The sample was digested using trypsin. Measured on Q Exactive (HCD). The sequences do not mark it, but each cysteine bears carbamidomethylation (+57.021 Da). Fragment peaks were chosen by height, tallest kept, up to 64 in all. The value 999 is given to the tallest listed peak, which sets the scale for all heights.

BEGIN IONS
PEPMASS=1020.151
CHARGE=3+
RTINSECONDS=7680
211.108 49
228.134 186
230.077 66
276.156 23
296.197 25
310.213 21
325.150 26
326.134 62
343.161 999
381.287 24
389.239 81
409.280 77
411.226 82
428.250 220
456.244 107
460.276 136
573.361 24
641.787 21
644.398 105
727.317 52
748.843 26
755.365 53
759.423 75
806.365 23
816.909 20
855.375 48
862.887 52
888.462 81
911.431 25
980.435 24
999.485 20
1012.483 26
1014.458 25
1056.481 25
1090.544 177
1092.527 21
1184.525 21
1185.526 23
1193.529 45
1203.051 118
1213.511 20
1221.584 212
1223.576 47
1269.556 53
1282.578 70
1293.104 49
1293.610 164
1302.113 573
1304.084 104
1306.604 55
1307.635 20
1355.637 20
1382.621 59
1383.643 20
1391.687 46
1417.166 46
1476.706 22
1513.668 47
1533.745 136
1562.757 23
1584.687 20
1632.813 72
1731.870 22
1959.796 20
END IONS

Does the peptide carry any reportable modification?
No, nothing to report.

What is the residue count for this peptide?
It has 27 residues.

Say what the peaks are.
y2: 276.16
y3: 389.24
y4: 460.28
y5: 573.36
y6: 644.40
y7: 759.42
y8: 888.46
y10: 1090.54
y11: 1221.58
y13: 1391.69
y15: 1562.76
y21²⁺: 1203.05
y23²⁺: 1302.11
b2: 228.13
b3: 343.16
b4: 456.24
b8: 911.43
b12²⁺: 748.84
b15²⁺: 862.89
y23-H2O²⁺: 1293.10
b2-NH3: 211.11
b3-H2O: 325.15
b3-NH3: 326.13
b25-NH3²⁺: 1383.64
a4: 428.25
ND internal: 230.08
PTPCRD internal: 727.32

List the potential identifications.
LNDIPTPCRDQWGNGLMAMEDALALEK
Probability: 99%
Not ruled out: -

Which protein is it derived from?
Ferritin (NEMVEDRAFT_v1g123261, A7SM22), residues 70 to 96.

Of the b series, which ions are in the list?
b2, b3, b4, b8, b12 and b15.

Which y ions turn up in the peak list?
y2, y3, y4, y5, y6, y7, y8, y10, y11, y13, y15, y21 and y23.

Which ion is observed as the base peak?
The signal at m/z 343.161 corresponds to b3, namely the first 3 residues (LND), charge 1+.